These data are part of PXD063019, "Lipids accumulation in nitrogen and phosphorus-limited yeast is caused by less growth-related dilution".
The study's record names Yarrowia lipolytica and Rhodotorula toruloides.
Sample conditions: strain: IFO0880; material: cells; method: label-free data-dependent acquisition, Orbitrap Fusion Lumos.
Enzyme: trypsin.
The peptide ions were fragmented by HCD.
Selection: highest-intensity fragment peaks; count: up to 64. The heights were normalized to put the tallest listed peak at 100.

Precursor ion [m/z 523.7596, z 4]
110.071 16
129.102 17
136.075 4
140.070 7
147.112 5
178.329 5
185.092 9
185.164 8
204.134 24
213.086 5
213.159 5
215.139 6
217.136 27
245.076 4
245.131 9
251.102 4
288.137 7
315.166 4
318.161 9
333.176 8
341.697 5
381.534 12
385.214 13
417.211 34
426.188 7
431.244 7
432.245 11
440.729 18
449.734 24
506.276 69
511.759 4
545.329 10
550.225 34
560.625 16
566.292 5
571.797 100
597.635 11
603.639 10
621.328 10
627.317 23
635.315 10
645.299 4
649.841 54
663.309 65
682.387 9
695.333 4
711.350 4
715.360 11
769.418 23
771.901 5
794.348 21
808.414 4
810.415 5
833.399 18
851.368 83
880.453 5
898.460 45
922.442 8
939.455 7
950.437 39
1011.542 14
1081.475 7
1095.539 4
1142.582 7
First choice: [Glu->pyro-Glu]-ETAEHIMGVMIESHLVEGK [70%]
Precursor neutral mass: 2091.009 Da
Labelled peaks:
110.071 16 imm(H)
129.102 17 y1-H2O
136.075 4 unknown
140.070 7 unknown
147.112 5 y1
178.329 5 unknown
185.092 9 a2
185.164 8 LV-CO internal
204.134 24 y2
213.086 5 b2
213.159 5 LV internal
215.139 6 unknown
217.136 27 IM-CO internal
245.076 4 unknown
245.131 9 IM internal
251.102 4 unknown
288.137 7 MGV internal
315.166 4 y3-H2O
318.161 9 unknown
333.176 8 y3
341.697 5 y6^2
381.534 12 y10^3
385.214 13 y7^2
417.211 34 unknown
426.188 7 b8^2
431.244 7 unknown
432.245 11 y4
440.729 18 y8-H2O^2
449.734 24 y8^2
506.276 69 y9^2
511.759 4 unknown
545.329 10 y5
550.225 34 b5
560.625 16 y15^3
566.292 5 unknown
571.797 100 y10^2
597.635 11 unknown
603.639 10 y16^3
621.328 10 y11^2
627.317 23 y17^3
635.315 10 a6
645.299 4 b6-H2O
649.841 54 y12^2
663.309 65 b6
682.387 9 y6
695.333 4 unknown
711.350 4 unknown
715.360 11 y13^2
769.418 23 y7
771.901 5 y14^2
794.348 21 b7
808.414 4 unknown
810.415 5 unknown
833.399 18 unknown
851.368 83 b8
880.453 5 y8-H2O
898.460 45 y8
922.442 8 a9
939.455 7 unknown
950.437 39 b9
1011.542 14 y9
1081.475 7 b10
1095.539 4 unknown
1142.582 7 y10